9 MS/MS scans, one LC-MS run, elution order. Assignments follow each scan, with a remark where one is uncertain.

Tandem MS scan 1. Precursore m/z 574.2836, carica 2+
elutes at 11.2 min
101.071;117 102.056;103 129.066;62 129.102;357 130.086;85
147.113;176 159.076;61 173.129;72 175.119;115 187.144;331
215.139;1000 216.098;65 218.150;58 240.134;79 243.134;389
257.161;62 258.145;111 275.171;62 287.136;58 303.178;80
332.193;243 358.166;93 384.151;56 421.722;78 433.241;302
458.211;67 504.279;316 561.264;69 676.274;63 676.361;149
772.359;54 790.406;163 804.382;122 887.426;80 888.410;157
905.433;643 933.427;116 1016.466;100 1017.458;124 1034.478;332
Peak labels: a2+ (215.139) | y9+ (905.433) | b2+ (243.134) | y1-H2O+ (129.102) | y10+ (1034.478) | y5+ (504.279) | y4+ (433.241) | y3+ (332.193) | y1+ (147.113) | y8+ (790.406) | y9-NH3+ (888.410) | y7+ (676.361) | y10-NH3+ (1017.458) | imm(Q) (101.071) | y2-NH3+ (258.145) | imm(E) (102.056) | y10-H2O+ (1016.466) | b3+ (358.166) | y1-NH3+ (130.086) | y9-H2O+ (887.426) | internal NT (216.098) | y2-H2O+ (257.161) | y2+ (275.171) | internal TG (159.076) | internal NTA (287.136)
Candidate sequences:
* IEDNTAATGQK 99%
Elemental formula: C46H78N14O20
Precursor mass error: +0.8 ppm
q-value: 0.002
Observed mass: 1146.553 Da

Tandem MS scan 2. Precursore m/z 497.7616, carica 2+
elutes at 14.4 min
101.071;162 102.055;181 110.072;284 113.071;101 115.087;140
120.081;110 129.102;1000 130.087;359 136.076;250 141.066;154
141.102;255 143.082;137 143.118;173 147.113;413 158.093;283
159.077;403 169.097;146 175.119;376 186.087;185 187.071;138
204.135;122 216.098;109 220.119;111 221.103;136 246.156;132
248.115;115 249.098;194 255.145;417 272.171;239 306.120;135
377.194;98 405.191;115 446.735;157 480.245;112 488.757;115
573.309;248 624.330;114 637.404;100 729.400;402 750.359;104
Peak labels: y9+ (729.400) | y1+ (175.119) | imm(H) (110.072) | y1-NH3+ (158.093) | y7+ (573.309) | b2-NH3+ (249.098) | internal AGG (186.087) | a1+ (101.071) | b3-NH3+ (306.120) | y2+ (246.156) | b2-H2O+ (248.115) | b4-NH3+ (405.191) | precursor-H2O++ (488.757)
Candidate sequences:
* QHGVAAAGGAR 90%
Elemental formula: C40H67N17O13
Precursor mass error: -1.8 ppm
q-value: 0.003
Observed mass: 993.509 Da

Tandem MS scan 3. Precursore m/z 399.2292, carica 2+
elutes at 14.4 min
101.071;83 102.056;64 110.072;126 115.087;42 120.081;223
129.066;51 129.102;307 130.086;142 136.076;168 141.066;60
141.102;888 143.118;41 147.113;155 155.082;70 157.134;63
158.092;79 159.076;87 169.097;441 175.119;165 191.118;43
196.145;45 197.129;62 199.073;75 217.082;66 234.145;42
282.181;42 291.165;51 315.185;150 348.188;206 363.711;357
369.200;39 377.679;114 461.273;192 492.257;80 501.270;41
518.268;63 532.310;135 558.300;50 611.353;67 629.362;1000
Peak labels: y7+ (629.362) | a2+ (141.102) | b2+ (169.097) | y8++ (363.711) | y1-H2O+ (129.102) | y4+ (348.188) | y5+ (461.273) | y1+ (147.113) | y7++ (315.185) | y1-NH3+ (130.086) | y6+ (532.310) | y7-H2O+ (611.353) | y3+ (291.165) | internal PAL (282.181) | y2+ (234.145)
Candidate sequences:
* APPALGGSK 90%
Elemental formula: C35H60N10O11
Precursor mass error: -0.6 ppm
Observed mass: 796.444 Da

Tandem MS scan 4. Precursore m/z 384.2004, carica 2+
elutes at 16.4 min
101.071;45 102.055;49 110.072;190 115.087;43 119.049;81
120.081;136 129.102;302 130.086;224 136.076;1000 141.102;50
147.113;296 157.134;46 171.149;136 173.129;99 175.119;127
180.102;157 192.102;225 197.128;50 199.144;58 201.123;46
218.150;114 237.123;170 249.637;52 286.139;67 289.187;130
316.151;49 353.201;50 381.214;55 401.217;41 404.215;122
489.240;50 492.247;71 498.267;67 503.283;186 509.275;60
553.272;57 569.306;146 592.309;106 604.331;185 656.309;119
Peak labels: imm(Y) (136.076) | y1-H2O+ (129.102) | y1+ (147.113) | y1-NH3+ (130.086) | y5+ (503.283) | y6+ (604.331) | a2+ (237.123) | y3+ (289.187) | y4+ (404.215) | y2+ (218.150) | internal VDA (286.139) | internal TVD (316.151) | y2-NH3+ (201.123)
Candidate sequences:
* YTVDAAK 98%
Elemental formula: C34H54N8O12
Precursor mass error: +0.2 ppm
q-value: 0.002
Observed mass: 766.386 Da

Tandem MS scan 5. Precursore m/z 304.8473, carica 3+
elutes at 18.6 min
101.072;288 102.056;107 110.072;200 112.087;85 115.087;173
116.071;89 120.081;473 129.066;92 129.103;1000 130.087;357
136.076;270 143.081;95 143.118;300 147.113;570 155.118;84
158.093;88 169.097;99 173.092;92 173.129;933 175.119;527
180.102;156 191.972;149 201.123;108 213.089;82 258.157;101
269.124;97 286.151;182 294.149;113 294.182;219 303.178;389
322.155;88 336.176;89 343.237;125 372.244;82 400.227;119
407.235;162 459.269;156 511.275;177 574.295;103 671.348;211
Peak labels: y1-H2O+ (129.103) | y1+ (147.113) | y1-NH3+ (130.087) | b4+ (400.227) | b2+ (173.092) | imm(R-NH3) (112.087)
Candidate sequences:
* ATRAPATPK 15%
* QALSLQPR 10%
* QALSLPQR 5%
Observed mass: 911.520 Da

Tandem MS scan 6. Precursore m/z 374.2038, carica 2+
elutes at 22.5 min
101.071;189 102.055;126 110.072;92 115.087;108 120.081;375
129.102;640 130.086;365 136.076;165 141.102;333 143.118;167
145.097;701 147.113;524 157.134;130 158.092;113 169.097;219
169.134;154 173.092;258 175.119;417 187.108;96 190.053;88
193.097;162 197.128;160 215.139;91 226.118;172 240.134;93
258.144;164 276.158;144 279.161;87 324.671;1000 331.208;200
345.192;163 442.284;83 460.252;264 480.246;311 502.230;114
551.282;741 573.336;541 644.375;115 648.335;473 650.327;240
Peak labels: y6++ (324.671) | y5+ (551.282) | y1-H2O+ (129.102) | y1+ (147.113) | y6+ (648.335) | imm(F) (120.081) | y1-NH3+ (130.086) | internal PA-CO (141.102) | y4+ (480.246) | internal PA (169.097) | internal PAG (226.118) | y2-H2O+ (258.144) | b2+ (197.128) | a2+ (169.134) | y2+ (276.158) | imm(E) (102.055) | internal PAGFE (502.230)
Candidate sequences:
* VPAGFEK 90%
Elemental formula: C35H54N8O10
Precursor mass error: -4.3 ppm
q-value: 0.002
Observed mass: 746.393 Da
Likely also present: TALEGVR [z=2] - b2+ (173.092) | y1+ (175.119) | y3+ (331.208) | y4+ (460.252) | y5+ (573.336) | y6+ (644.375)

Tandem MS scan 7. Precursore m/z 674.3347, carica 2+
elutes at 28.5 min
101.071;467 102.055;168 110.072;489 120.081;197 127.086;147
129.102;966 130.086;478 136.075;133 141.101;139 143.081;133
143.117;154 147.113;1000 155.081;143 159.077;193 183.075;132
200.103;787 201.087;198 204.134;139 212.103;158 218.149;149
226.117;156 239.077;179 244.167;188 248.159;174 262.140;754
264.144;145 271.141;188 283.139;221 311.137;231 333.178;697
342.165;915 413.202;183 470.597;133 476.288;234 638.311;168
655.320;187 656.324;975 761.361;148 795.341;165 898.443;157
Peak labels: no ion series assigned
Candidate sequences: no confident match
Observed mass: 1346.655 Da

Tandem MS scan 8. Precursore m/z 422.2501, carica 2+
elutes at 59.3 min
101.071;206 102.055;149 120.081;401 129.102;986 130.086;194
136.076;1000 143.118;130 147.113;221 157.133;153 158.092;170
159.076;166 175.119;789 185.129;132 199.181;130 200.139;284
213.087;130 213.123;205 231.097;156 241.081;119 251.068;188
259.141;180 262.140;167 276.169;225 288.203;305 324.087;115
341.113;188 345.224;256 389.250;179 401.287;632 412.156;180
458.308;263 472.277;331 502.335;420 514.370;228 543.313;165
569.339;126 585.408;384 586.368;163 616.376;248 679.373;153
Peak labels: y1+ (175.119) | y3+ (401.287) | y5+ (585.408) | y2+ (288.203) | y4+ (514.370) | y1-NH3+ (158.092) | a2+ (231.097) | a1+ (102.055) | b2-H2O+ (241.081)
Candidate sequences:
* EEALLLR 90%
Elemental formula: C37H66N10O12
Precursor mass error: -0.6 ppm
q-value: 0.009
Observed mass: 842.486 Da

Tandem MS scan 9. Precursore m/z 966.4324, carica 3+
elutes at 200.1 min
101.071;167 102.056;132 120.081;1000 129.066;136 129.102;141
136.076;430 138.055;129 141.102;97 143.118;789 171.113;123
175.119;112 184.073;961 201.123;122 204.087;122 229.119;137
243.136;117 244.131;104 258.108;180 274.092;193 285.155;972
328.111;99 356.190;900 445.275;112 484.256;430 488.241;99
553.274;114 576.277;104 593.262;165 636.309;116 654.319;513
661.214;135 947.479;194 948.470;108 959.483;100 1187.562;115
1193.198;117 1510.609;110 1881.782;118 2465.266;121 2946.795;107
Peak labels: no ion series assigned
Candidate sequences: no peptide assigned
Observed mass: 2896.275 Da

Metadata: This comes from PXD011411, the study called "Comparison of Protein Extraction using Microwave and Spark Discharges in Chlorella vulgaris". Species: Chlorella vulgaris. Sample details: material: whole cells; treatment: spark discharge; extract: pellet; time: directly processed. The enzyme used for digestion was trypsin. MS instrument: Q Exactive | fragmentation: HCD.